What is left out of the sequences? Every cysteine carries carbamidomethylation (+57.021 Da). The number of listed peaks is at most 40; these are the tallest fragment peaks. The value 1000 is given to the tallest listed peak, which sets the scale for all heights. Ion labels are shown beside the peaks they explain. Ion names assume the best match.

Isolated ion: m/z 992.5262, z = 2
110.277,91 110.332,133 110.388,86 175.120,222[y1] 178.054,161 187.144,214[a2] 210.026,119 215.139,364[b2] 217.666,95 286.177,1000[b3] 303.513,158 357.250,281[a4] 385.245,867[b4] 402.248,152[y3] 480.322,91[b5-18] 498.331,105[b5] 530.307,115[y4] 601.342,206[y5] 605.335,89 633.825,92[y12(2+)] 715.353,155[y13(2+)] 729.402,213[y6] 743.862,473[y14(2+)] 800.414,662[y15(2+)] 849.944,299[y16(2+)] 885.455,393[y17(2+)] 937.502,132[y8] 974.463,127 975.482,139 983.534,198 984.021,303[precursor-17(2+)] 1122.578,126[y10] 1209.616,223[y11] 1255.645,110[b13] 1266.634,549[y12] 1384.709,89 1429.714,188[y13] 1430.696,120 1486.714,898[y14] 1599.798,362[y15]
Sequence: TIAVIGYGSQGHAQAQNLR, probability 99%
Mods: none | Precursor mass error: +4.6 ppm | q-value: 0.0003

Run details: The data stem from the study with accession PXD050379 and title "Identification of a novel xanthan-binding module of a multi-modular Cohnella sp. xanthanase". The specimen is from Cohnella sp. Digestion was done with trypsin. Instrument: Q Exactive HF; fragmentation: HCD.